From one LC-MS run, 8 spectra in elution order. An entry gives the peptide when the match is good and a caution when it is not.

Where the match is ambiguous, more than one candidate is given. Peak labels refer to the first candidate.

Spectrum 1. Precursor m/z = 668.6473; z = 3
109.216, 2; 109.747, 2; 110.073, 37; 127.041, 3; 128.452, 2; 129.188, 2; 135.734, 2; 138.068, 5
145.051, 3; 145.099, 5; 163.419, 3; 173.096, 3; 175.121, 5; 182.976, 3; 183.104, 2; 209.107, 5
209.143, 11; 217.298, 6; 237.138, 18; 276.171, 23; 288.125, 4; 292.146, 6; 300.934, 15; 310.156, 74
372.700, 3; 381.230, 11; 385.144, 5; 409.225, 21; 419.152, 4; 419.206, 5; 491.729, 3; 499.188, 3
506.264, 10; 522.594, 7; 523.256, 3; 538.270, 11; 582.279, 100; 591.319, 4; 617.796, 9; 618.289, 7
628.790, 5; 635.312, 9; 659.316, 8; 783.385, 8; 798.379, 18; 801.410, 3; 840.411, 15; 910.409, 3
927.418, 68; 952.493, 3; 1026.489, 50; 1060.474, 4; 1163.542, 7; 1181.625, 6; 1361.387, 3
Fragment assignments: no ion series assigned
Top hit: no reliable match

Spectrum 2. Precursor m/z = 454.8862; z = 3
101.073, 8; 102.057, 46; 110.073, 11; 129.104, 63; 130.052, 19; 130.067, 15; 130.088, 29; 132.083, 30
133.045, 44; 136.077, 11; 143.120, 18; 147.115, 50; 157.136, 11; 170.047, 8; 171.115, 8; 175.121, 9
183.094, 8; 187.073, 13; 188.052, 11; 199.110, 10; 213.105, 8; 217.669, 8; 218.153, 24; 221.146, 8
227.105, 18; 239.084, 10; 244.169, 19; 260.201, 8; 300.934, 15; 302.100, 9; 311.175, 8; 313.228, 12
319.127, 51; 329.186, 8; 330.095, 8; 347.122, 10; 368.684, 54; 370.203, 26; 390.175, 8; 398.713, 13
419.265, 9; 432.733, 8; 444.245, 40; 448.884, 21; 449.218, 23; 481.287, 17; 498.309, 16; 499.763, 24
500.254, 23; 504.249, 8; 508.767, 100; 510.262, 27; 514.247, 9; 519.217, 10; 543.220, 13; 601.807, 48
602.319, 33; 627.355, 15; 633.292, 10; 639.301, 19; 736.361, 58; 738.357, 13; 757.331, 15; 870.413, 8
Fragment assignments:
- 147.115: y1 +K
- 260.201: y2 +I
- 444.245: y7^2
- 508.767: y8^2 +E
- 601.807: y9^2 +W
- 347.122: b2 +C[Carbamidomethyl]W
- 129.104: y1-H2O
- 130.088: y1-NH3
- 499.763: y8-H2O^2
- 500.254: y8-NH3^2
- 543.220: b8-H2O^2
- 133.045: a1
- 319.127: a2
- 448.884: precursor-H2O^3
- 514.247: int(ENRN)
- 102.057: immonium E
- 449.218: precursor-H2O^3 iso1
Top hit: C[Carbamidomethyl]WENRNENIK
Probability correct: 90%
Calculated mass: 1361.6146 Da
Precursor error: +16.2 ppm
Cleavages seen: 5 of 9
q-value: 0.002

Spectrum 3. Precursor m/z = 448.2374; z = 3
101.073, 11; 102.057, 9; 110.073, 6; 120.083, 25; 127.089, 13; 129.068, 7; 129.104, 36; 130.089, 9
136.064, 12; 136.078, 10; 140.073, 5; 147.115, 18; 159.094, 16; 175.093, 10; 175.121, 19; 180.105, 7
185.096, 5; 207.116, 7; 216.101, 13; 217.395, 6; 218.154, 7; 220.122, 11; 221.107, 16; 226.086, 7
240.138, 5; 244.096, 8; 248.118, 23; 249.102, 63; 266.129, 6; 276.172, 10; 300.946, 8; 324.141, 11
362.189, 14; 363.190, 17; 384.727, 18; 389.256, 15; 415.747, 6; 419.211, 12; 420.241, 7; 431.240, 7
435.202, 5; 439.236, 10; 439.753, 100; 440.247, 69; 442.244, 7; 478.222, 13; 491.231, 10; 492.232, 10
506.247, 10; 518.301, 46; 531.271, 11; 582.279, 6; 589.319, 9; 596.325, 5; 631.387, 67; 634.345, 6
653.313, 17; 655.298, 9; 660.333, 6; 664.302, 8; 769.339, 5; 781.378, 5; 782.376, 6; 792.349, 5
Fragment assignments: no ion series assigned
Top hit: unknown

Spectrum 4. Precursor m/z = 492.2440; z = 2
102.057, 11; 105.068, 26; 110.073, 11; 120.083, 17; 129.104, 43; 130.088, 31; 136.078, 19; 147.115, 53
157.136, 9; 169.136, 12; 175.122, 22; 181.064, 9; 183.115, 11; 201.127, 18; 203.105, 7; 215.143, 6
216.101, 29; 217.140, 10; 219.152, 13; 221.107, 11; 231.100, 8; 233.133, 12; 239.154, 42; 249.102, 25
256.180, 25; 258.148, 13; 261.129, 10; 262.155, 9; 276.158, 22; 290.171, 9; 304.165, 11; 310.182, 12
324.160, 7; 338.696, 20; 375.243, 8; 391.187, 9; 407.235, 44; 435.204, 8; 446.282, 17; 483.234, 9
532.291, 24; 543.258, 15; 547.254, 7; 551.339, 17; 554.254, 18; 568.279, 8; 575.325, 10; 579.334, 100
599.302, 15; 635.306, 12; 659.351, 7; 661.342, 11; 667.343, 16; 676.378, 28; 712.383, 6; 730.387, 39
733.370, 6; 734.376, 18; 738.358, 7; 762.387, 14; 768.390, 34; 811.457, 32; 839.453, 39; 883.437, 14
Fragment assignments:
- 147.115: y1 +K
- 276.158: y2 +E
- 391.187: y3 +D
- 554.254: y4 +Y
- 667.343: y5 +L
- 768.390: y6 +T
- 216.101: b2 +SQ
- 129.104: y1-H2O
- 130.088: y1-NH3
- 258.148: y2-H2O
- 102.057: immonium E
- 136.078: immonium Y
Top hit: SQTLYDEK
Probability correct: 98%
Calculated mass: 982.4607 Da
Precursor error: +12.9 ppm
Cleavages seen: 6 of 7
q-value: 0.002

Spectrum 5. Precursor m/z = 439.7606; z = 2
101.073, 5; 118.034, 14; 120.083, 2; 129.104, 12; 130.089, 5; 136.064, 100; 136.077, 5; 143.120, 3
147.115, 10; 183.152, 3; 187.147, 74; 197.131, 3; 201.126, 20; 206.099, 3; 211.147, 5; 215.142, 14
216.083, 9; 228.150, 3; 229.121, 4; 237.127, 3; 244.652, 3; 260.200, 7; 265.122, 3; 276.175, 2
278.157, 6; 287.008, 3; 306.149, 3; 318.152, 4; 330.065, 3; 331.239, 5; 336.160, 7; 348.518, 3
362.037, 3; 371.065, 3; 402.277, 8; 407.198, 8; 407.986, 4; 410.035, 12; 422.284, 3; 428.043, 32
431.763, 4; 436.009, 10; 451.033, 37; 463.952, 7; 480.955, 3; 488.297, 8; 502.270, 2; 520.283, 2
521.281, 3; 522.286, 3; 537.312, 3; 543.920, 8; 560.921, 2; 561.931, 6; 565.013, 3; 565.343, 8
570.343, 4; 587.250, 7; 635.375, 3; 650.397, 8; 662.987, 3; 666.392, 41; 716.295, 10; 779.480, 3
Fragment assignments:
- 147.115: y1 +K
- 422.284: y3 +FK
- 537.312: y4 +D
- 650.397: y5 +I
- 229.121: b2 +DI
- 129.104: y1-H2O
- 130.089: y1-NH3
- 520.283: y4-NH3
- 201.126: a2
- 120.083: immonium F
Top hit: DIIDFKK
Probability correct: 65%
Next best: other (confidence 35%)

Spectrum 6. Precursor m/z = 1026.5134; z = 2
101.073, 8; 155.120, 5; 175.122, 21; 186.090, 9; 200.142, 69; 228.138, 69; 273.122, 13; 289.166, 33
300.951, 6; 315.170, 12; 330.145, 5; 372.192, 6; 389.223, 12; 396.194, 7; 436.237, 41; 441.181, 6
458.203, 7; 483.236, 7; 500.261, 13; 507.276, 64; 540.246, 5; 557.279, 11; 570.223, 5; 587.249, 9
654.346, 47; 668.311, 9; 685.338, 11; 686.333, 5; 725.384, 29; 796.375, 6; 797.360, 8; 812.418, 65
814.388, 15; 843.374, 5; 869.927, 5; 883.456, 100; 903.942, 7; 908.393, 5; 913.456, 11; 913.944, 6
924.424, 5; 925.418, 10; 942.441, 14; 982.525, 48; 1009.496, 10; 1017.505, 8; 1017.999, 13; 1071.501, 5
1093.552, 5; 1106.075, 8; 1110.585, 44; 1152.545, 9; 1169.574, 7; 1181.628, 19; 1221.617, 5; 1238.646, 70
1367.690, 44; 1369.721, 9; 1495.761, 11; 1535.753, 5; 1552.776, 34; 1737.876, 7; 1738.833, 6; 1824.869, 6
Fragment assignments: no ion series assigned
Top hit: unknown

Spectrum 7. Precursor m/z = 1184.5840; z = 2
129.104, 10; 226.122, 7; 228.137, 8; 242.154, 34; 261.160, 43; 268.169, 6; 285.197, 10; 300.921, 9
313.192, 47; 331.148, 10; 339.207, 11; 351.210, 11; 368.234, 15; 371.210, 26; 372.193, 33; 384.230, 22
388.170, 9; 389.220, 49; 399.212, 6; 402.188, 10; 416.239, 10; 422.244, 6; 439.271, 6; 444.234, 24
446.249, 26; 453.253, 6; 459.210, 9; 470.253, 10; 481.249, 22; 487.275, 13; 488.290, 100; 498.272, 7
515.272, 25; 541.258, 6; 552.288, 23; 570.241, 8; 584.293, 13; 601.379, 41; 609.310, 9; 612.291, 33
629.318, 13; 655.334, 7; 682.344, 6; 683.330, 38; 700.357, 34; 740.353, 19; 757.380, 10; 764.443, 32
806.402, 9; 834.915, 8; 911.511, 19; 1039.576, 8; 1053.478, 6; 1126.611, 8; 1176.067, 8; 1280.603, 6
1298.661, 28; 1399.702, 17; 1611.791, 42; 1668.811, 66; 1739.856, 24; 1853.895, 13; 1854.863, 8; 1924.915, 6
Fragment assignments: no ion series assigned
Top hit: unassigned

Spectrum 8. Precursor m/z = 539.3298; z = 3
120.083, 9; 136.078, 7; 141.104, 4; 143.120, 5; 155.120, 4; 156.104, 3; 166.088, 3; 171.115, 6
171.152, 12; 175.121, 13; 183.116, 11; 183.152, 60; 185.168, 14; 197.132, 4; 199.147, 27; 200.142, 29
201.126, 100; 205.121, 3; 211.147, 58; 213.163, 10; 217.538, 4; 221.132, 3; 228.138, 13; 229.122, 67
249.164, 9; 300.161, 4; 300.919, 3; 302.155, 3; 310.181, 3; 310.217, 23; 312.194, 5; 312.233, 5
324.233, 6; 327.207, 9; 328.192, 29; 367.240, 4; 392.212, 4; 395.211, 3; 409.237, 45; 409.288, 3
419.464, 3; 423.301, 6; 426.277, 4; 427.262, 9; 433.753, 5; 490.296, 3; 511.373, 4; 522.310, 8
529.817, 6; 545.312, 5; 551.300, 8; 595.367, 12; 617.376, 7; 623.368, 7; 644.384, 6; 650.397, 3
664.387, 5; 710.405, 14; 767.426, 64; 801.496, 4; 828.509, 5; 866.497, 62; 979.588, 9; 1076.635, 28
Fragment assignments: no ion series assigned
Top hit: none found

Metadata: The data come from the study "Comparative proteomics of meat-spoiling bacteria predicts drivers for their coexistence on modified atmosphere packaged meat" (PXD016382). Experimental condition: material: bacterial cells; medium: meat simulation medium; time: exponential growth phase. The protein sample was treated with trypsin for digestion. MS instrument: Q Exactive HF-X | fragmentation: HCD.